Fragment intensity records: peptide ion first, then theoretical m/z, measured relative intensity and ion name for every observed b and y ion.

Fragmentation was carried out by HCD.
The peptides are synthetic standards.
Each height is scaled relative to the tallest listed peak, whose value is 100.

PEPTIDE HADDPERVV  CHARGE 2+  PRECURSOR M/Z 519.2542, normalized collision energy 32
mz=209.103 int=43 = b2, mz=324.130 int=7 = b3, mz=373.256 int=6 = y3, mz=411.180 int=7 = b7 2+, mz=439.157 int=37 = b4, mz=460.715 int=4 = b8 2+, mz=536.210 int=2 = b5, mz=599.351 int=100 = y5,
mz=665.253 int=2 = b6, mz=714.378 int=19 = y6, mz=829.405 int=40 = y7, mz=900.442 int=48 = y8

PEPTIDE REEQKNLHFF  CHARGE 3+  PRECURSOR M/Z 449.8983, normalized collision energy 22
mz=166.086 int=9 = y1, mz=313.155 int=22 = y2, mz=415.194 int=17 = b3, mz=467.251 int=9 = y7 2+, mz=518.270 int=100 = b8 2+, mz=543.252 int=9 = b4, mz=591.804 int=17 = b9 2+, mz=677.341 int=9 = y5

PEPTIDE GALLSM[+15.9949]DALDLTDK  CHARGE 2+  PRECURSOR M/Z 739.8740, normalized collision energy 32
mz=129.066 int=3 = b2, mz=147.113 int=6 = y1, mz=242.150 int=100 = b3, mz=262.140 int=12 = y2, mz=355.234 int=6 = b4, mz=363.187 int=22 = y3, mz=442.266 int=2 = b5, mz=476.271 int=24 = y4,
mz=519.245 int=4 = y9 2+, mz=562.761 int=8 = y10 2+, mz=591.298 int=26 = y5, mz=619.303 int=5 = y11 2+, mz=675.845 int=2 = y12 2+, mz=704.383 int=18 = y6, mz=775.420 int=20 = y7, mz=890.447 int=31 = y8,
mz=1037.482 int=17 = y9, mz=1124.514 int=64 = y10, mz=1237.598 int=14 = y11

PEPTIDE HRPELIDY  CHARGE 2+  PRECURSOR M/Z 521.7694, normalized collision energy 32
mz=182.081 int=50 = y1, mz=260.635 int=17 = b4 2+, mz=294.167 int=29 = b2, mz=297.108 int=38 = y2, mz=317.177 int=36 = b5 2+, mz=373.719 int=12 = b6 2+, mz=410.192 int=1 = y3, mz=431.233 int=60 = b7 2+,
mz=520.263 int=39 = b4, mz=633.347 int=100 = b5, mz=746.431 int=39 = b6, mz=749.372 int=3 = y6, mz=861.458 int=35 = b7, mz=905.473 int=4 = y7

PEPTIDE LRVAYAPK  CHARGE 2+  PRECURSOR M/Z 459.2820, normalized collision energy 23
mz=147.113 int=3 = y1, mz=244.166 int=58 = y2, mz=270.192 int=2 = b2, mz=315.203 int=5 = y3, mz=337.703 int=3 = b6 2+, mz=386.229 int=4 = b7 2+, mz=440.298 int=2 = b4, mz=549.303 int=1 = y5,
mz=603.361 int=10 = b5, mz=648.372 int=5 = y6, mz=674.398 int=100 = b6

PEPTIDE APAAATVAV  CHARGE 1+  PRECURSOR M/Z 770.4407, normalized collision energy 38
mz=169.097 int=46 = b2, mz=189.123 int=4 = y2, mz=240.134 int=100 = b3, mz=311.171 int=80 = b4, mz=382.208 int=18 = b5, mz=483.256 int=8 = b6, mz=582.325 int=2 = b7

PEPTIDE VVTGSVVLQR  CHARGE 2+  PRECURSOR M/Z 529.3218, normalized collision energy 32
mz=175.119 int=5 = y1, mz=199.144 int=22 = b2, mz=300.192 int=2 = b3, mz=303.178 int=3 = y2, mz=416.262 int=10 = y3, mz=444.245 int=2 = b5, mz=515.330 int=17 = y4, mz=614.398 int=9 = y5,
mz=701.430 int=10 = y6, mz=758.452 int=27 = y7, mz=859.500 int=100 = y8, mz=958.568 int=5 = y9

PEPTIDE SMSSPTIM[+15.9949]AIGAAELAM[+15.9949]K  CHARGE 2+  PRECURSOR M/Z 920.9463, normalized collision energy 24
mz=147.113 int=4 = y1, mz=219.080 int=9 = b2, mz=294.148 int=8 = y2, mz=306.112 int=5 = b3, mz=365.185 int=9 = y3, mz=393.144 int=3 = b4, mz=478.269 int=8 = y4, mz=591.244 int=3 = b6,
mz=607.312 int=6 = y5, mz=678.349 int=9 = y6, mz=704.328 int=6 = b7, mz=724.878 int=100 = y14 2+, mz=749.386 int=8 = y7, mz=768.394 int=15 = y15 2+, mz=806.408 int=41 = y8, mz=811.910 int=17 = y16 2+,
mz=851.364 int=4 = b8, mz=919.492 int=15 = y9, mz=922.401 int=4 = b9, mz=990.529 int=17 = y10, mz=1035.485 int=5 = b10, mz=1137.564 int=40 = y11, mz=1250.648 int=11 = y12, mz=1351.696 int=5 = y13,
mz=1448.749 int=22 = y14, mz=1535.781 int=4 = y15

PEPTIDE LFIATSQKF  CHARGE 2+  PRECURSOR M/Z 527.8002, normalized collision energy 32
mz=166.086 int=5 = y1, mz=261.160 int=100 = b2, mz=294.181 int=27 = y2, mz=374.244 int=12 = b3, mz=397.724 int=1 = y7 2+, mz=422.240 int=6 = y3, mz=509.272 int=15 = y4, mz=610.320 int=33 = y5,
mz=681.357 int=64 = y6, mz=794.441 int=72 = y7, mz=941.509 int=16 = y8